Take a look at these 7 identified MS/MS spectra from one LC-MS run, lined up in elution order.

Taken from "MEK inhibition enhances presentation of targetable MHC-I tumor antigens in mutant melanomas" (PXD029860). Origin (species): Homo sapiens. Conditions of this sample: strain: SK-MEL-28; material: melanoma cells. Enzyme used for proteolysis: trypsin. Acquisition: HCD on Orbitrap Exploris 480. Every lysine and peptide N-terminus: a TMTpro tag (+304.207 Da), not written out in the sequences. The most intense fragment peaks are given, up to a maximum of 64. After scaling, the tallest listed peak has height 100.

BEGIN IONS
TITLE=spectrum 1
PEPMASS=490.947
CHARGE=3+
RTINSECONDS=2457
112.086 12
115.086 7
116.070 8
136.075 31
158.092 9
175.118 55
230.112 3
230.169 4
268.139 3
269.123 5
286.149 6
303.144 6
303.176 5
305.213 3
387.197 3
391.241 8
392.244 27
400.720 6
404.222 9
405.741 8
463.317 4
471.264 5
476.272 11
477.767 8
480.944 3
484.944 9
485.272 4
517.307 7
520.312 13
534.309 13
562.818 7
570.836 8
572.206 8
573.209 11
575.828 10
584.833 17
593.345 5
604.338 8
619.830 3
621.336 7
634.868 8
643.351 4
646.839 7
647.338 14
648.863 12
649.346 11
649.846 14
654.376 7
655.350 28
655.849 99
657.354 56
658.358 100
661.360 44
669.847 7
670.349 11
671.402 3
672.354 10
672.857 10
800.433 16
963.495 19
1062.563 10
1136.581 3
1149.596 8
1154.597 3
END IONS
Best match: SVYRGSLTQR [0.99]
Modified residues: only the fixed ones; Chemical formula: C57[13C]7H108N18[15N]2O19; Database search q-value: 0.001; Stretches of unproven order: V2-Y3
Fragment ions: imm(R-NH3) at 112.09, imm(Y) at 136.08, y1-NH3+ at 158.09, y1+ at 175.12, y2-NH3+ at 286.15, y2+ at 303.18, intact tag at 305.21, y3-NH3+ at 387.20, b1+ at 392.24, y7-NH3++ at 400.72, y3+ at 404.22, b4++ at 405.74, a2+ at 463.32, b6++ at 477.77, precursor-H2O+++ at 484.94, precursor-NH3+++ at 485.27, y4+ at 517.31, b7++ at 534.31, b8-H2O++ at 575.83, b8++ at 584.83, y5+ at 604.34, y6-H2O+ at 643.35, b9++ at 648.86, b3+ at 654.38, y6+ at 661.36, y7-NH3+ at 800.43, y8-NH3+ at 963.50, y9-NH3+ at 1062.56

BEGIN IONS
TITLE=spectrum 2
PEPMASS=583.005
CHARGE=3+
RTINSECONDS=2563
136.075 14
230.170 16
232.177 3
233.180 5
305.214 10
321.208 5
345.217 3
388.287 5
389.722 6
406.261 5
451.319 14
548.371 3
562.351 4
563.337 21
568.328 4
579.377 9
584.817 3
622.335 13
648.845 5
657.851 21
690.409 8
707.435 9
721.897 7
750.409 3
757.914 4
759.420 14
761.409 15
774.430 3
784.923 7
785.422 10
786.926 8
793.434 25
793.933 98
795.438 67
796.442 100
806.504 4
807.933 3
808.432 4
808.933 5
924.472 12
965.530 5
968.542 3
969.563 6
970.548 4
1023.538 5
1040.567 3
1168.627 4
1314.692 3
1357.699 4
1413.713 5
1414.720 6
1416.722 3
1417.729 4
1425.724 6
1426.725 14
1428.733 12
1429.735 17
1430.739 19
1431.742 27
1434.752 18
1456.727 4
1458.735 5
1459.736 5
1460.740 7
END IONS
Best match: TTDRYVQQK [0.99]
Modified residues: only the fixed ones; Chemical formula: C64[13C]14H129N17[15N]4O23; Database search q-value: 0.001; Stretches of unproven order: T2-D3
Fragment ions: imm(Y) at 136.08, intact tag at 305.21, b4++ at 389.72, b1+ at 406.26, y1+ at 451.32, y2-NH3+ at 562.35, y6++ at 563.34, y2+ at 579.38, b7++ at 584.82, b3+ at 622.34, b8++ at 648.85, y3-NH3+ at 690.41, y3+ at 707.44, b4-NH3+ at 761.41, y4+ at 806.50, b5-NH3+ at 924.47, y5+ at 969.56, b6-NH3+ at 1023.54, b6+ at 1040.57, b7+ at 1168.63

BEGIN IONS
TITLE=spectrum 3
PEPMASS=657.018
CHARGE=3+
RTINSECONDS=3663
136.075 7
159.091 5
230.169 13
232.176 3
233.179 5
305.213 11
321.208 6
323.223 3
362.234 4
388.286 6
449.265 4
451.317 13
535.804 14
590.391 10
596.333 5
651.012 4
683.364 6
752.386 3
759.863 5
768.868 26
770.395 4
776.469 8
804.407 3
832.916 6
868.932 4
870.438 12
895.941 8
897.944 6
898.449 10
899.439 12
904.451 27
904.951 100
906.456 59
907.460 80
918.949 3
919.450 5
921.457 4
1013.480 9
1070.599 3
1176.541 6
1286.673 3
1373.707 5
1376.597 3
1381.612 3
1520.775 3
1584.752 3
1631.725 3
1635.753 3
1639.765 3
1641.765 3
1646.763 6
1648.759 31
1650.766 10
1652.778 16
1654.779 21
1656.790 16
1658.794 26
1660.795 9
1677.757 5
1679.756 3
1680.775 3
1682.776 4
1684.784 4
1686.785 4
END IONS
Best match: GSFSSENYWRK [0.99]
Modified residues: only the fixed ones; Chemical formula: C77[13C]14H135N19[15N]4O25; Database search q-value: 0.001; Stretches of unproven order: W9-R10
Fragment ions: imm(Y) at 136.08, imm(W) at 159.09, intact tag at 305.21, b1+ at 362.23, b2+ at 449.27, y1+ at 451.32, y5++ at 535.80, y2-NH3+ at 590.39, b3+ at 596.33, precursor-H2O+++ at 651.01, b4+ at 683.36, b5-H2O+ at 752.39, b10++ at 759.86, b5+ at 770.40, y3-NH3+ at 776.47, y10++ at 804.41, b6+ at 899.44, b7+ at 1013.48, y5+ at 1070.60, b8+ at 1176.54, y7+ at 1286.67, y8+ at 1373.71, y9+ at 1520.78

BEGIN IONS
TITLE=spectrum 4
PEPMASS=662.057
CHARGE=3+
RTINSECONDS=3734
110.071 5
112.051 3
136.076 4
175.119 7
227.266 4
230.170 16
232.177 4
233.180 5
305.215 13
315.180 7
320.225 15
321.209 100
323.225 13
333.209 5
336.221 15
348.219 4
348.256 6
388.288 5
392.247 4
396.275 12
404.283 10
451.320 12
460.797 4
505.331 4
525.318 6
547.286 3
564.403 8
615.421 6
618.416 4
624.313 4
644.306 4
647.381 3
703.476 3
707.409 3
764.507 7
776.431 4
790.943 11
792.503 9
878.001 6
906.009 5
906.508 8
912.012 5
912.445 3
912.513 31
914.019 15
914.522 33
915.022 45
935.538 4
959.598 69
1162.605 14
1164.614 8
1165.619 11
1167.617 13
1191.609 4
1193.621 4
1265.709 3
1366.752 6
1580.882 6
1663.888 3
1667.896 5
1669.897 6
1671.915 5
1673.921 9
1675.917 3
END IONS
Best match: VTLTSEEEARLK [0.90]
Modified residues: only the fixed ones; Chemical formula: C74[13C]14H152N18[15N]4O28; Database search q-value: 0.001; Stretches of unproven order: S5-E6, A9-R10
Fragment ions: intact tag at 305.22, y4++ at 396.28, b1+ at 404.28, y1+ at 451.32, y5++ at 460.80, b2+ at 505.33, y6++ at 525.32, y2+ at 564.40, b3+ at 618.42, y3-NH3+ at 703.48, y11++ at 790.94, b6+ at 935.54, b8+ at 1193.62, y8+ at 1265.71, y9+ at 1366.75, y11+ at 1580.88

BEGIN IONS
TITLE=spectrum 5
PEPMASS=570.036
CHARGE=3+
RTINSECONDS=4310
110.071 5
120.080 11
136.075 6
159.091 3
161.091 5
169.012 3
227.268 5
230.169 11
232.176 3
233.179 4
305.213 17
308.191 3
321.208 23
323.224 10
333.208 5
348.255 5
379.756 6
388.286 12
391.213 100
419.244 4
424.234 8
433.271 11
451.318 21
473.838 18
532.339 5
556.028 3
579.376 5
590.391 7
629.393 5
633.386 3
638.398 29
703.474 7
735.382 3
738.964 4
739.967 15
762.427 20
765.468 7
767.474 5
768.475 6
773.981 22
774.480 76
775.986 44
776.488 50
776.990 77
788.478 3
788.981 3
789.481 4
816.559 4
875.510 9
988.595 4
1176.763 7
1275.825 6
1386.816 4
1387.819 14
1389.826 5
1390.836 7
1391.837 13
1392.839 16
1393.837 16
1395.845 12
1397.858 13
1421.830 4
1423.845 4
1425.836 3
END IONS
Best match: QVTELLLRK [0.90]
Modified residues: only the fixed ones; Chemical formula: C65[13C]14H140N16[15N]4O20; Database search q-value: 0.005; Stretches of unproven order: L7-R8
Fragment ions: intact tag at 305.21, b1+ at 433.27, y1+ at 451.32, y5++ at 473.84, b2+ at 532.34, y2-NH3+ at 590.39, b8++ at 629.39, b3+ at 633.39, y3-NH3+ at 703.47, b4+ at 762.43, y4-NH3+ at 816.56, b5+ at 875.51, b6+ at 988.60, y7+ at 1176.76, y8+ at 1275.83

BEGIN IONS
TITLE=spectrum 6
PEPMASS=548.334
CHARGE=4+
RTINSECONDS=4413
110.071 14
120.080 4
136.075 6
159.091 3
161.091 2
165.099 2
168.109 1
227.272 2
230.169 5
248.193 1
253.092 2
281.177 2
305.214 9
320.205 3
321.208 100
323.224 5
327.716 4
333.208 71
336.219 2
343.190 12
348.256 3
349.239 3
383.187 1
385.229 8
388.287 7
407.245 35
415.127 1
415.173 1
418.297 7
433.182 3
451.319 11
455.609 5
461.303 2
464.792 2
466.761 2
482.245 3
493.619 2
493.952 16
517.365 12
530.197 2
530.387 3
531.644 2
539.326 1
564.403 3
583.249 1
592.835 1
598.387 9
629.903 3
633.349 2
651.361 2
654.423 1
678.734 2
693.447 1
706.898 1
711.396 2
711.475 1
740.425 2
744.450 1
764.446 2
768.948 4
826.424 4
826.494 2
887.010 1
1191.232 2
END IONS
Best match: IVHDYKDIFK [0.99]
Modified residues: only the fixed ones; Chemical formula: C85[13C]21H167N17[15N]6O25; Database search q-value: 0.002; Stretches of unproven order: none
Fragment ions: imm(H) at 110.07, imm(F) at 120.08, imm(Y) at 136.08, intact tag at 305.21, b3++ at 327.72, b4++ at 385.23, b1+ at 418.30, y1+ at 451.32, b6+++ at 455.61, b5++ at 466.76, b7+++ at 493.95, b2+ at 517.37, b8+++ at 531.64, y2+ at 598.39, y5++ at 629.90, b3+ at 654.42, internal-DYK at 711.40, y3+ at 711.48, b7++ at 740.43, y7++ at 768.95, internal-DYKD at 826.42, y4+ at 826.49, y9++ at 887.01

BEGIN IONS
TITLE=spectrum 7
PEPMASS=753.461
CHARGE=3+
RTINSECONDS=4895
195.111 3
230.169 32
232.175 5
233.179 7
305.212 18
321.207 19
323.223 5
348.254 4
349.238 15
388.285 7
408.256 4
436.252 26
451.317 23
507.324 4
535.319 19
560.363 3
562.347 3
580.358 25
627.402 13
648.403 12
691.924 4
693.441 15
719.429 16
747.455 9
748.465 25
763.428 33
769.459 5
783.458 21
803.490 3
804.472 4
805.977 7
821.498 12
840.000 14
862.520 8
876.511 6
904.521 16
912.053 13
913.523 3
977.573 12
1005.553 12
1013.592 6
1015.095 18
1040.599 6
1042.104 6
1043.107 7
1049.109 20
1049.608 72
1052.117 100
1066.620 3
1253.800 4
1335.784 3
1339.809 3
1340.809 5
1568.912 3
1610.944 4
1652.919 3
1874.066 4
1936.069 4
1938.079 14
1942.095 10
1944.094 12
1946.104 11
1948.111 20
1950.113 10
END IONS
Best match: MVIDLEKQIEK [0.99]
Modified residues: only the fixed ones; Chemical formula: C83[13C]21H179N17[15N]6O28S; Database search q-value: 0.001; Stretches of unproven order: none
Fragment ions: intact tag at 305.21, a1+ at 408.26, b1+ at 436.25, y1+ at 451.32, a2+ at 507.32, b2+ at 535.32, y2-H2O+ at 562.35, y2+ at 580.36, y5++ at 627.40, b3+ at 648.40, y6++ at 691.92, y3+ at 693.44, b7++ at 719.43, precursor-H2O+++ at 747.46, y7++ at 748.47, b4+ at 763.43, b8++ at 783.46, y4-H2O+ at 803.49, y4-NH3+ at 804.47, y8++ at 805.98, y4+ at 821.50, b9++ at 840.00, y9++ at 862.52, b5+ at 876.51, b10++ at 904.52, y10++ at 912.05, b6+ at 1005.55, y5+ at 1253.80, y8+ at 1610.94